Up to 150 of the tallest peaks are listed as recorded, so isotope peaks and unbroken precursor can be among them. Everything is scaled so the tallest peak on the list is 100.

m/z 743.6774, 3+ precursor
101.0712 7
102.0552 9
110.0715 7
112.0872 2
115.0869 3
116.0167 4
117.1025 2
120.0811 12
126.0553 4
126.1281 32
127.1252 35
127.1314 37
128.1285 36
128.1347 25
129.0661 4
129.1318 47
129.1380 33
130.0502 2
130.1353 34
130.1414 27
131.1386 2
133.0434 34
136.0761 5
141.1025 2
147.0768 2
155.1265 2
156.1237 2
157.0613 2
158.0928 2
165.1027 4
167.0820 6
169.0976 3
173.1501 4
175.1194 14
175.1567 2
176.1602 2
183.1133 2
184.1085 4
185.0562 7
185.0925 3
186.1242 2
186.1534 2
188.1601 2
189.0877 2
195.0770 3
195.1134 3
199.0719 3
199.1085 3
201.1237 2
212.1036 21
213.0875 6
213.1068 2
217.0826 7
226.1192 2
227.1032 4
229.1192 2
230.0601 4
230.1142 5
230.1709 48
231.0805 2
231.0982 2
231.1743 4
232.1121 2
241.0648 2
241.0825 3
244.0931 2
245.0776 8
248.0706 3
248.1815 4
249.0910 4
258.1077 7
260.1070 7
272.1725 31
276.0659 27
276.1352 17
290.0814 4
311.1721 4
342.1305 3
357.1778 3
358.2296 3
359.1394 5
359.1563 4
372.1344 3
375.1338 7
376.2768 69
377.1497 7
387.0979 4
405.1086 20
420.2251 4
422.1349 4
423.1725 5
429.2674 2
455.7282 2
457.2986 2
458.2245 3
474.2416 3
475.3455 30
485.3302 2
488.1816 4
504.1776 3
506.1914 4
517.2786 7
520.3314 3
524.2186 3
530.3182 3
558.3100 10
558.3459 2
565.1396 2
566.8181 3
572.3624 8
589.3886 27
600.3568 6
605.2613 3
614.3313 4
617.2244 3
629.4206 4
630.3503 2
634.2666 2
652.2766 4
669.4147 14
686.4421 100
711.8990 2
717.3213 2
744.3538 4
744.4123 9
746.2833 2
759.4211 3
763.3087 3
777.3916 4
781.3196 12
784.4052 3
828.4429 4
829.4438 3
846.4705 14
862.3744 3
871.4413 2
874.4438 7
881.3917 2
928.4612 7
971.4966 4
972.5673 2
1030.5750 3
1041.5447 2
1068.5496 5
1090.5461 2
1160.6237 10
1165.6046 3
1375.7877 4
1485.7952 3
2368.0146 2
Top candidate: FQM[Oxidation]TQEVVC[Carbamidomethyl]DEC[Carbamidomethyl]PNVK[TMT6plex] (prob. 0.99)
Modified residues: oxidation on M3, carbamidomethylation on C9, carbamidomethylation on C12 and a TMT 6/10/11-plex tag on K16 | Molecular formula: C90[13C]4H150N23[15N]O32S3 | Backbone bonds with an ion: 11 of 15 | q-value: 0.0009 | Protein: DnaJ homolog subfamily B member 11 (DNAJB11, Q9UBS4) | Neutral mass: 2228.010 Da
Labelled peaks: 101.07 Q immonium, 102.06 E immonium, 120.08 F immonium, 126.13 reporter, 127.13 reporter, 127.13 reporter, 128.13 reporter, 128.13 reporter, 129.13 reporter, 129.14 reporter, 130.14 reporter, 130.14 reporter, 131.14 reporter, 133.04 C(cam) immonium, 230.17 intact tag, 231.17 intact tag M+1, 276.14 b2, 311.17 int PNV, 357.18 int QEV, 359.14 int QM[Oxidation]T-H2O, 359.16 int TQE, 372.13 int C[Carbamidomethyl]PN, 375.13 int VC[Carbamidomethyl]D, 376.28 y1, 377.15 int QM[Oxidation]T, 387.10 int C[Carbamidomethyl]DE-H2O, 405.11 int C[Carbamidomethyl]DE, 423.17 b3, 458.22 int TQEV, 475.35 y2, 504.18 int VC[Carbamidomethyl]DE, 506.19 int M[Oxidation]TQE, 524.22 b4, 565.14 int C[Carbamidomethyl]DEC[Carbamidomethyl], 572.36 y3-NH3, 589.39 y3, 634.27 b5-H2O, 652.28 b5, 669.41 y4-NH3, 686.44 y4, 717.32 b6-CH4SO, 763.31 b6-H2O, 781.32 b6, 846.47 y5, 862.37 b7-H2O, 1090.55 y7

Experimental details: Species of origin: Homo sapiens. The sample: strain: iPSC line with NKX2-1 GFP and SFTPC tdTomato reporters; material: iPSC-derived alveolar epithelial type 2 cells; genotype: doxycycline-inducible KRAS G12D in AAVS1; extract: whole proteome; tmt mix: doxycycline vs vehicle. The proteins had been digested by trypsin. Measured on Q Exactive HF-X. Peaks come from MaxQuant's processed lists, in which most multiply charged fragments are given as 1+.